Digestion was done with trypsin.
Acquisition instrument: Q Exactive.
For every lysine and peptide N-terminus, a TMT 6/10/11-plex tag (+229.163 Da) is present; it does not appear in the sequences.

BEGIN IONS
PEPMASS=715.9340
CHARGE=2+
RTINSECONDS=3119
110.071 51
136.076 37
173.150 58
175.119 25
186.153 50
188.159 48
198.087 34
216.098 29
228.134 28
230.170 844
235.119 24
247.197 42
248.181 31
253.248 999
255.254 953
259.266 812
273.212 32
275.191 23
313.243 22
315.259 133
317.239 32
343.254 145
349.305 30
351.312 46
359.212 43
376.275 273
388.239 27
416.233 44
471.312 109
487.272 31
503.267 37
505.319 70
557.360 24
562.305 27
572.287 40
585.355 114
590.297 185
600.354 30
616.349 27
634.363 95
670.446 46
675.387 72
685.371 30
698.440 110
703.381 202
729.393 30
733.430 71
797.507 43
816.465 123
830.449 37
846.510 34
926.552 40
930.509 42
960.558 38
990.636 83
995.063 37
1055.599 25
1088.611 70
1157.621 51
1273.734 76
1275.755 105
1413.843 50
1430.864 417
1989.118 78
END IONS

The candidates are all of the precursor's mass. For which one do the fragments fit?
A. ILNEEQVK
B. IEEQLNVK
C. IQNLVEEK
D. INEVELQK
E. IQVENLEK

C, peptide IQNLVEEK. Counting the matched b and y ions gives 4 for A, 5 for B, 14 for C, 4 for D and 8 for E.

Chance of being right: 99%
What each peak is: 230.17 is cleaved tag; 1430.86 is parent; 376.28 is y1; 343.25 is b1; 315.26 is a1; 585.36 is b3; 698.44 is b4; 471.31 is b2; 634.36 is y3; 733.43 is y4; 505.32 is y2; 1088.61 is y7; 670.45 is a4; 797.51 is b5; 926.55 is b6; 960.56 is y6; 846.51 is y5; 616.35 is y3-H2O; 1055.60 is b7; 557.36 is a3